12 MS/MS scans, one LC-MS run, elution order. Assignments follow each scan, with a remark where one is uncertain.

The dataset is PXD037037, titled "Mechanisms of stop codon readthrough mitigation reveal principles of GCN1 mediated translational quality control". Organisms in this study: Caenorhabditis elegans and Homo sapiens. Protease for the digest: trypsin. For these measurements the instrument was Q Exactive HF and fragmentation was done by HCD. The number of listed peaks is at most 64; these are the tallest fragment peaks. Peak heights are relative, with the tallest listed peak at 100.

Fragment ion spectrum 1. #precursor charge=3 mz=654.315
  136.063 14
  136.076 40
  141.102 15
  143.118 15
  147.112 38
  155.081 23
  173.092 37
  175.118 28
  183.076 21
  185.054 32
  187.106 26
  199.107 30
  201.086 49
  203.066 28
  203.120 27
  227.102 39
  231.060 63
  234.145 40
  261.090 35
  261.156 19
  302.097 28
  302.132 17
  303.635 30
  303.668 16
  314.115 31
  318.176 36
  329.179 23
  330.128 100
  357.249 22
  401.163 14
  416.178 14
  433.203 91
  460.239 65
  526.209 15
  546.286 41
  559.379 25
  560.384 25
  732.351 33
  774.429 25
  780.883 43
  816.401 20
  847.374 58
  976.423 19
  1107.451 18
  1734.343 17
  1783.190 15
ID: DDVAPESGDTTVKK(cm)PESK
Estimated confidence: long shot
Other candidates: DDVAPESGDTTVK(cm)KPESK (long shot)
Positional isomers that this scan does not fully resolve.
What each peak is (best match): y1 at 147.112, y2 at 234.145, y4 at 460.239, y6 at 774.429, y13²⁺ at 732.351, y14²⁺ at 780.883, y15²⁺ at 816.401, b2 at 231.060, b3 at 330.128, b4 at 401.163, y3-H2O²⁺ at 173.092, a2 at 203.066, a3 at 302.132

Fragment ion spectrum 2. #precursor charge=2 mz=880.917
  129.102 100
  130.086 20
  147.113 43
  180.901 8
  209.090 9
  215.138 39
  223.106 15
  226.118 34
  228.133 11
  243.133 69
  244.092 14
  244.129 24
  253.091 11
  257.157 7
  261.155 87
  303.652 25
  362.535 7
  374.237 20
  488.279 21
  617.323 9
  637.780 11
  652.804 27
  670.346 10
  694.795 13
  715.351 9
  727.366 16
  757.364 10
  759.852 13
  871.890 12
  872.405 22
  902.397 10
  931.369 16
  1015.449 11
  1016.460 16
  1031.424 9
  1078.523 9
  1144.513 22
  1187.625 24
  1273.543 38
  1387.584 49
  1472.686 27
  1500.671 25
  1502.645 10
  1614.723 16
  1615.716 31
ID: LEVN(deam)GRESEEENLNK
Estimated confidence: very likely
Calculated mass: 1759.8224 Da
Matched intensity: 69%
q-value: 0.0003
What each peak is: y1 at 147.113, y2 at 261.155, y3 at 374.237, y4 at 488.279, y5 at 617.323, y11²⁺ at 652.804, y13²⁺ at 759.852, b2 at 243.133, b6 at 670.346, b10 at 1144.513, b11 at 1273.543, b12 at 1387.584, b13 at 1500.671, b14 at 1614.723, y1-H2O at 129.102, y1-NH3 at 130.086, y2-NH3 at 244.129, a2 at 215.138, a13 at 1472.686, p-NH3²⁺ at 872.405, internal NL at 228.133, internal EN at 244.092

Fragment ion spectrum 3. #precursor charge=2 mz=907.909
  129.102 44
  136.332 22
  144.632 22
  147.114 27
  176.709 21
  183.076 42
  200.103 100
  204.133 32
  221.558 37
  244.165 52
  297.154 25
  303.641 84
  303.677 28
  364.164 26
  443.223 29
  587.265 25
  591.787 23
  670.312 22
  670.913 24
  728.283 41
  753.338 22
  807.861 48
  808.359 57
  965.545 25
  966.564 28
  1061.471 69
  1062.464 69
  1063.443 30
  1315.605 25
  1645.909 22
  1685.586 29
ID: AQPSGPSQPHVC(cam)GFC(cam)GK isolated at M+1
Estimated confidence: very likely
Calculated mass: 1812.8036 Da
Matched intensity: 44%
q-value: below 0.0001
What each peak is: y1 at 147.114, y2 at 204.133, y3 at 364.164, y6 at 728.283, y9 at 1061.471, y15²⁺ at 807.861, b2 at 200.103, b3 at 297.154, y1-H2O at 129.102, b2-NH3 at 183.076, y15²⁺ M+1 at 808.359

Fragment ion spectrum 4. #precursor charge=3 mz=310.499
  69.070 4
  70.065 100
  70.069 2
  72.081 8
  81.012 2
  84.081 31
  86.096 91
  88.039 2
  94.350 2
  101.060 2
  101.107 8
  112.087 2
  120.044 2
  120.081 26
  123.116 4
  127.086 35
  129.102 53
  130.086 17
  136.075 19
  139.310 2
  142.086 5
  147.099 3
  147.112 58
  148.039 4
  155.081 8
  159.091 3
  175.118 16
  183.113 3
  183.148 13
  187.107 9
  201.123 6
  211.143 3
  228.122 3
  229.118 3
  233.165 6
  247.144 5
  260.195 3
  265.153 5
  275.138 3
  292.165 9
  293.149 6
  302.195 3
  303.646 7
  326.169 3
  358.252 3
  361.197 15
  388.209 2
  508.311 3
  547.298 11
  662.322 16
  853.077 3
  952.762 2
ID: GPLDK(cm)WR
Estimated confidence: likely
What each peak is: y1 at 175.118, y2 at 361.197, y3 at 547.298, y4 at 662.322, y5²⁺ at 388.209, b2 at 155.081, a2 at 127.086, internal PL-CO at 183.148, internal LD-CO at 201.123, internal PL at 211.143, internal LD at 229.118, internal PLD at 326.169, immonium P at 70.065, immonium L/I at 86.096, immonium D at 88.039, immonium R-NH3 at 112.087, immonium W at 159.091

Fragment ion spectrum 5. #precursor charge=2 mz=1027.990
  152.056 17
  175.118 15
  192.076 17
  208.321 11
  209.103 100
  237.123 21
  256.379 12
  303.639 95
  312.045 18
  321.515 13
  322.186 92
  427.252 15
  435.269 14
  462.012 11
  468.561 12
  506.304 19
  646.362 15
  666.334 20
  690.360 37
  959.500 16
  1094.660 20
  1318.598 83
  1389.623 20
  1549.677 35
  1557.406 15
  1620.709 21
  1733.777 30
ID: AHILAC(cam)APSNSGADLLC(cam)Q(deam)R
Estimated confidence: very likely
Calculated mass: 2053.9673 Da
Matched intensity: 61%
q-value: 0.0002
What each peak is: y1 at 175.118, y5 at 690.360, y12 at 1318.598, y13 at 1389.623, y14 at 1549.677, y15 at 1620.709, y16 at 1733.777, b2 at 209.103, b3 at 322.186, b4 at 435.269, b5 at 506.304, b6 at 666.334

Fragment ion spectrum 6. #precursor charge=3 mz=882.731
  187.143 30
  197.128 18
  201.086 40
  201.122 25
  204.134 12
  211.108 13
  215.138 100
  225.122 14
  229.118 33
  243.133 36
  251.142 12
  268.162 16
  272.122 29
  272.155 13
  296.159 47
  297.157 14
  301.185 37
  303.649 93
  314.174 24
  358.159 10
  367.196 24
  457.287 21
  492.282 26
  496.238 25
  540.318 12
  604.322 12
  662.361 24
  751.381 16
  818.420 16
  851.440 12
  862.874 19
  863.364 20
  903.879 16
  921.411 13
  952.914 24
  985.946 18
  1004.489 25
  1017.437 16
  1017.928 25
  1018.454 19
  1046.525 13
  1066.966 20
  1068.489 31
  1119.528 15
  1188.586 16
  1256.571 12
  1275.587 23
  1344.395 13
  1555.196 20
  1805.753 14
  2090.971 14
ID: ELAAEVEVQDGPNED(-h2o)GEMFM(ox)RPGK
Estimated confidence: toss-up
Other candidates: ELAAEVEVQD(-h2o)GPNEDGEMFM(ox)RPGK (toss-up); ELAAEVEVQDGPNE(-h2o)DGEMFM(ox)RPGK (long shot)
Positional isomers that this scan does not fully resolve.
What each peak is (best match): y2 at 204.134, y3 at 301.185, y4 at 457.287, y5 at 604.322, y6 at 751.381, y9 at 1068.489, y16 at 1805.753, y17²⁺ at 952.914, y18²⁺ at 1017.437, y19²⁺ at 1066.966, b2 at 243.133, b3 at 314.174, y9-CH4SO at 1004.489, b2-H2O at 225.122, b3-H2O at 296.159, b4-H2O at 367.196, b5-H2O at 496.238, a2 at 215.138, internal AAE at 272.122, internal EVE at 358.159

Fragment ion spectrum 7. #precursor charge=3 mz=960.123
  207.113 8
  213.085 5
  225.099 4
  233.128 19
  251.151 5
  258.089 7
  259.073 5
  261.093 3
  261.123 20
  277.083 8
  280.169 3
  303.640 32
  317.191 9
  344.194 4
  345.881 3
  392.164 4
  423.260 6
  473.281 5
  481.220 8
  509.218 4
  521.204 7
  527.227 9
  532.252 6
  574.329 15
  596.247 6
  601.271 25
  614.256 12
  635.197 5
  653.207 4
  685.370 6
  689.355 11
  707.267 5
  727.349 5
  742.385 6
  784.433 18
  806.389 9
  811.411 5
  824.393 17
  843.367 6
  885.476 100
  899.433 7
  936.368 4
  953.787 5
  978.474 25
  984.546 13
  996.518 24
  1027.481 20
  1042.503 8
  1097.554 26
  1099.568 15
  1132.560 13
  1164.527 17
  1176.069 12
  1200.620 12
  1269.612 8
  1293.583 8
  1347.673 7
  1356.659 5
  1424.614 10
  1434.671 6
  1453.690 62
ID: EM(ox)LHSPLPC(cam)TGGKPSGDTPDVFISYR isolated at M+1
Estimated confidence: very likely
Calculated mass: 2876.3473 Da
Matched intensity: 44%
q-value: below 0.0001
What each peak is: y5 at 685.370, y6 at 784.433, y8 at 996.518, y9 at 1097.554, y11 at 1269.612, y12 at 1356.659, y13 at 1453.690, y13²⁺ at 727.349, y19²⁺ at 1027.481, y21²⁺ at 1132.560, y22²⁺ at 1176.069, b2 at 277.083, b4 at 527.227, b5 at 614.256, b7 at 824.393, y15-NH3²⁺ at 811.411, b2-CH4SO at 213.085, b2-H2O at 259.073, b4-H2O at 509.218, b5-H2O at 596.247, b7-H2O at 806.389, b10-H2O at 1164.527, p-H2O³⁺ at 953.787, internal TGGK at 344.194, internal PC(cam)TGGK at 601.271

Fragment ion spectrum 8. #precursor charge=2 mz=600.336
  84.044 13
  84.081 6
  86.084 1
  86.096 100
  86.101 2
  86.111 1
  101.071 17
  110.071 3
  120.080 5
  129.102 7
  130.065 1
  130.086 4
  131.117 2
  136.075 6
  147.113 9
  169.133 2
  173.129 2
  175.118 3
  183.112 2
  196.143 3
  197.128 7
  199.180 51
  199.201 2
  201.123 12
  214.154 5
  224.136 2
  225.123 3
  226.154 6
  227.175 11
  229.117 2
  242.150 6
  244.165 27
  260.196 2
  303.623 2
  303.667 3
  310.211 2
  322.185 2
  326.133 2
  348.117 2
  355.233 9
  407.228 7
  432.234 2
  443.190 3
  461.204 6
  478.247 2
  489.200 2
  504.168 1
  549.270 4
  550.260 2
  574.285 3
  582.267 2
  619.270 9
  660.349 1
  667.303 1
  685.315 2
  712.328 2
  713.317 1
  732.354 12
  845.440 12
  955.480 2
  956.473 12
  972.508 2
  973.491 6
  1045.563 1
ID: IIQLLD(-h2o)DYPK
Estimated confidence: toss-up
Other candidates: IIQLLDD(-h2o)YPK (toss-up)
Positional isomers that this scan does not fully resolve.
What each peak is (best match): y1 at 147.113, y2 at 244.165, y3 at 407.228, y5 at 619.270, y6 at 732.354, y7 at 845.440, y8 at 973.491, b2 at 227.175, b3 at 355.233, y1-H2O at 129.102, y1-NH3 at 130.086, y2-H2O at 226.154, y8-H2O at 955.480, y8-NH3 at 956.473, y8-H2O²⁺ at 478.247, a2 at 199.180, internal IQ-CO at 214.154, internal IQ at 242.150, internal LD(-h2o)D at 326.133, internal LD(-h2o)DY at 489.200, immonium Q-NH3 at 84.044, immonium K-NH3 at 84.081, immonium L/I at 86.096, immonium Q at 101.071, immonium Y at 136.075

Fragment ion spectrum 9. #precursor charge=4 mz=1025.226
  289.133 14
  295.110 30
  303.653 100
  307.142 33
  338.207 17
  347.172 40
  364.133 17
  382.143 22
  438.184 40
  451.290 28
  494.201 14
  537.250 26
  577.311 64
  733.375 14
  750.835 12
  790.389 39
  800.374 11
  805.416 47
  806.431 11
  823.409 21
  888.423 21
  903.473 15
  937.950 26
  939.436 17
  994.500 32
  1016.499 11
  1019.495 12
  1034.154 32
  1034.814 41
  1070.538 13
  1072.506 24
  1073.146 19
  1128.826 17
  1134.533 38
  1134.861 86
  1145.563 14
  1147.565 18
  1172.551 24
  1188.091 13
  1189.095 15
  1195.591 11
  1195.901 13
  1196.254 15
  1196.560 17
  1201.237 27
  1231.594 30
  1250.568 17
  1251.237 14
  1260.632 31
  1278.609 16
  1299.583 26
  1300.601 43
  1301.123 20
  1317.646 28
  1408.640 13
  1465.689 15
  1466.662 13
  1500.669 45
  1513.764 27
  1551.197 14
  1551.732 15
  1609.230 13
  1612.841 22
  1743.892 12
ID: AQFM(ox)SLWDGLDTDHSC(cam)QVIVMGATNRPQDLDSAIMR isolated at M+3
Estimated confidence: likely
Other candidates: AQFMSLW(ox)DGLDTDHSC(cam)QVIVMGATNRPQDLDSAIMR isolated at M+3 (long shot)
Positional isomers that this scan does not fully resolve.
What each peak is (best match): y5 at 577.311, y7 at 805.416, y10 at 1145.563, y16²⁺ at 888.423, y17²⁺ at 937.950, y18²⁺ at 994.500, y21²⁺ at 1188.091, y22²⁺ at 1231.594, y26²⁺ at 1465.689, y28³⁺ at 1034.154, y29³⁺ at 1072.506, y30³⁺ at 1134.533, y32³⁺ at 1201.237, b3 at 347.172, b4 at 494.201, y2-NH3 at 289.133, b26-H2O²⁺ at 1466.662, internal FM(ox)S-H2O at 364.133, internal FM(ox)S at 382.143, y30³⁺ M+1 at 1134.861

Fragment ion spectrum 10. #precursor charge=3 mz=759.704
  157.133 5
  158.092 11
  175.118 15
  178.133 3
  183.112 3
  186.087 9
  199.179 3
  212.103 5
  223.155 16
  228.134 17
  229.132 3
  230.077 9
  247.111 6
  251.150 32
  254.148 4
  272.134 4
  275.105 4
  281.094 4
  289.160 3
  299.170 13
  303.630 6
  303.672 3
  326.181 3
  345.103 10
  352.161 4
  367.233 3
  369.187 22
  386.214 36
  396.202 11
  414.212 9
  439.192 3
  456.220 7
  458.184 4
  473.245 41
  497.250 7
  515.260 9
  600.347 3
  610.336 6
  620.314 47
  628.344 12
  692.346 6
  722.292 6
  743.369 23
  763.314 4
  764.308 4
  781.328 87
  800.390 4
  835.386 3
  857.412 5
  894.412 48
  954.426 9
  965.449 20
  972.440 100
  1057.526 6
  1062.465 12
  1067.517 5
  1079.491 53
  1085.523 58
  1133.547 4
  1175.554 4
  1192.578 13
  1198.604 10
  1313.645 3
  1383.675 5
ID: none found

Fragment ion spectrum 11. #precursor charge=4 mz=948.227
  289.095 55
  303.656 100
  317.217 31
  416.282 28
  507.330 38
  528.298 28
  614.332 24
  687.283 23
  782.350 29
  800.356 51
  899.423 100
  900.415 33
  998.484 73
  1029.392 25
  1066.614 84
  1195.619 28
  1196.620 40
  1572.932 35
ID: HTFGEDLVVC(cam)QIGM(ox)SSYEFPPALKPPEDLVVLGK isolated at M+1
Estimated confidence: very likely
Calculated mass: 3787.8841 Da
Matched intensity: 70%
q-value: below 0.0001
What each peak is: y3 at 317.217, y4 at 416.282, y10 at 1066.614, y15 at 1572.932, y22²⁺ at 1195.619, b6 at 687.283, b7 at 800.356, b8 at 899.423, b9 at 998.484, b7-H2O at 782.350, internal C(cam)Q at 289.095, internal PPALK at 507.330

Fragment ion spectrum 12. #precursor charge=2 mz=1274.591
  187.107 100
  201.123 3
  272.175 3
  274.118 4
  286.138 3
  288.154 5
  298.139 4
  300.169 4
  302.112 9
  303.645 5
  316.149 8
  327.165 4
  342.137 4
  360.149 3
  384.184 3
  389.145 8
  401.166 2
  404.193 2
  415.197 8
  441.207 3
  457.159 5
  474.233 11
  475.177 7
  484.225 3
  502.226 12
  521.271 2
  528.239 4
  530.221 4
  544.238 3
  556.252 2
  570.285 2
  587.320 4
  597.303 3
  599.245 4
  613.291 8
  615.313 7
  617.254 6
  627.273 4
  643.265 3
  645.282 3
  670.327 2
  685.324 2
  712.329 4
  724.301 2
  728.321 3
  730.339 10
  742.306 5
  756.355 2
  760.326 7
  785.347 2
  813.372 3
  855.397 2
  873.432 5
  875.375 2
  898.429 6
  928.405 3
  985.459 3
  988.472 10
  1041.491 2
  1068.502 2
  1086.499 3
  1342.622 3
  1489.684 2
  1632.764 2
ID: LSYPSHSSADIN(deam)SSLPPM(ox)STFHR
Estimated confidence: long shot
Other candidates: LSYPSHSSADINSSLPPM(ox)STFHR isolated at M+1 (long shot); SLSAYPVGEEAAEDGRSSHHRHR (long shot)
What each peak is (best match): y8 at 988.472, b2 at 201.123, b6 at 685.324